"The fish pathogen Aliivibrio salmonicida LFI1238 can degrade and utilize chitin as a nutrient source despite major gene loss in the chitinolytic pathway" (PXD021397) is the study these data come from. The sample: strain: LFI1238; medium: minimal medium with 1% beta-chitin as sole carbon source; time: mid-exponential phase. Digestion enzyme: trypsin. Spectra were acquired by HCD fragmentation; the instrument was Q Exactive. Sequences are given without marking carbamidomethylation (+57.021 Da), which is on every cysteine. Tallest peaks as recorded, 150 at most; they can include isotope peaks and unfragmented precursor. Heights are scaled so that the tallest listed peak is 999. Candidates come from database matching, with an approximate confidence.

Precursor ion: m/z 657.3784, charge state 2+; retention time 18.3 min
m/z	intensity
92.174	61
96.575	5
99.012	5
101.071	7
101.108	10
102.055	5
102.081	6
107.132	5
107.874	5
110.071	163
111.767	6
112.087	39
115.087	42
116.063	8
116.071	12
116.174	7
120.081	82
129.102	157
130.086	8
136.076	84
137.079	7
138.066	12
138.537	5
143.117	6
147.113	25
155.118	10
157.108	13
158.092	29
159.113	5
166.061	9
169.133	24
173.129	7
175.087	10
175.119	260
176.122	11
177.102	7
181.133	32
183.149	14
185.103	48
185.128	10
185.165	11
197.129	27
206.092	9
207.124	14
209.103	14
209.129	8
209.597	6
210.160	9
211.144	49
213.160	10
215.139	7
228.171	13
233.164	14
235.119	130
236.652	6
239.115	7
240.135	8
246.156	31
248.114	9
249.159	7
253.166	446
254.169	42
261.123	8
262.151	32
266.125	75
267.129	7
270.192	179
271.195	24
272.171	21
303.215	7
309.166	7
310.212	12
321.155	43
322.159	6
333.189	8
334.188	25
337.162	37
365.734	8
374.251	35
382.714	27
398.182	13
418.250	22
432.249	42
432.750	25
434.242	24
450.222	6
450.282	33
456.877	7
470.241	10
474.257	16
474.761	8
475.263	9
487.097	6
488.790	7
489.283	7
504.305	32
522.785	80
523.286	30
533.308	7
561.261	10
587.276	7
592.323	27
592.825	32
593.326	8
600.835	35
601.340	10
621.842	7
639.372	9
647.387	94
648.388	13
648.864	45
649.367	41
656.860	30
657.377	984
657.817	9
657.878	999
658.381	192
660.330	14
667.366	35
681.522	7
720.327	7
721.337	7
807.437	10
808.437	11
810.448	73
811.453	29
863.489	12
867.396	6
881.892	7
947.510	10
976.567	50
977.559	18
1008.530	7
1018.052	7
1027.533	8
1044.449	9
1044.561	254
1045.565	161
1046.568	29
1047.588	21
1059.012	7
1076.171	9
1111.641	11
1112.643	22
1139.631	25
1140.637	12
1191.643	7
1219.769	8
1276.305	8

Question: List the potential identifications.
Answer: LRPHYPVLYR
Chance of being right: 0.99
Competing matches: none

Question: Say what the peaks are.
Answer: [(657.878, "precursor++ M+1"), (657.377, "precursor++"), (253.166, "b2-NH3"), (175.119, "y1"), (1044.561, "y8"), (658.381, "precursor++ M+2"), (270.192, "b2"), (110.071, "immonium H"), (1045.565, "y8 M+1"), (235.119, "int(PH)"), (647.387, "y5"), (136.076, "immonium Y"), (522.785, "y8++"), (810.448, "y6"), (976.567, "b8"), (648.864, "precursor-NH3++"), (321.155, "y2-NH3"), (432.249, "b7++"), (254.169, "b2-NH3 M+1"), (649.367, "precursor-NH3++ M+1"), (112.087, "immonium R-NH3"), (667.366, "b5"), (600.835, "y9++"), (592.825, "y9-NH3++ M+1"), (504.305, "b4"), (523.286, "y8++ M+1"), (158.092, "y1-NH3"), (1046.568, "y8 M+2"), (811.453, "y6 M+1"), (197.129, "int(PV)"), (382.714, "b6++"), (592.323, "y9-NH3++"), (432.750, "b7++ M+1"), (1139.631, "b9"), (334.188, "b5++"), (434.242, "y3-NH3"), (169.133, "int(PV-CO)"), (271.195, "b2 M+1"), (474.257, "y7++"), (207.124, "int(PH-CO)"), (398.182, "int(PHY)"), (648.388, "y5 M+1"), (157.108, "y1-H2O"), (863.489, "b7"), (1140.637, "b9 M+1"), (310.212, "int(PVL)"), (185.165, "int(VL-CO)"), (1111.641, "a9"), (176.122, "y1 M+1"), (213.160, "int(VL)"), (601.340, "y9++ M+1"), (947.510, "y7"), (639.372, "a5"), (475.263, "y7++ M+2"), (474.761, "y7++ M+1"), (261.123, "int(YP)"), (1027.533, "y8-NH3"), (593.326, "y9-NH3++ M+2"), (137.079, "immonium Y M+1"), (533.308, "y4-NH3"), (488.790, "b8++"), (322.159, "y2-NH3 M+1")]

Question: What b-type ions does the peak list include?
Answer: b2, b4, b5, b6, b7, b8 and b9.

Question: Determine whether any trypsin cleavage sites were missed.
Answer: Zero.

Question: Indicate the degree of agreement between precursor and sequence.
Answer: Expected m/z 657.3775; deviation +1.4 ppm.